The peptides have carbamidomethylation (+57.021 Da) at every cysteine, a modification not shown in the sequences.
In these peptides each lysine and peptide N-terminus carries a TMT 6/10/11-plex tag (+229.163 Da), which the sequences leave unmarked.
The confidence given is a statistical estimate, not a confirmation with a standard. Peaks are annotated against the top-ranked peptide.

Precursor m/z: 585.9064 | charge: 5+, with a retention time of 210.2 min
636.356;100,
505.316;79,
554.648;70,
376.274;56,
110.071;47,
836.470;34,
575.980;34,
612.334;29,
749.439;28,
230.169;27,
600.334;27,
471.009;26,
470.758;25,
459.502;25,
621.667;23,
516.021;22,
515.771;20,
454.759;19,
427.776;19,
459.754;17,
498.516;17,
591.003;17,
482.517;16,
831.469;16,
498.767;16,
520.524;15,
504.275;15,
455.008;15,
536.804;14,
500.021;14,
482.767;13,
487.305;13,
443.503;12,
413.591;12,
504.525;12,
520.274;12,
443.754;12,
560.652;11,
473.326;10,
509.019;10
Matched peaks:
immonium H: 110.071
tag ion: 230.169
y1: 376.274
b4-H3PO4²⁺: 427.776
y6²⁺: 482.767
y2-H2O: 487.305
y2: 505.316
y3: 636.356
y4: 749.439
y5: 836.470
Best hit: KT[Phospho]PSLRDQPM[Oxidation]DHQSLMEK via the M+1 peak (45%); or KTPS[Phospho]LRDQPM[Oxidation]DHQSLMEK via the M+1 peak (40%)
Precursor neutral mass: 2924.496 Da (M+1 peak)

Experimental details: Sample source (organism): Chlamydomonas reinhardtii. Sample details: method: TMT 6-plex, Q Exactive Plus. Protease: trypsin. Fragmentation by HCD.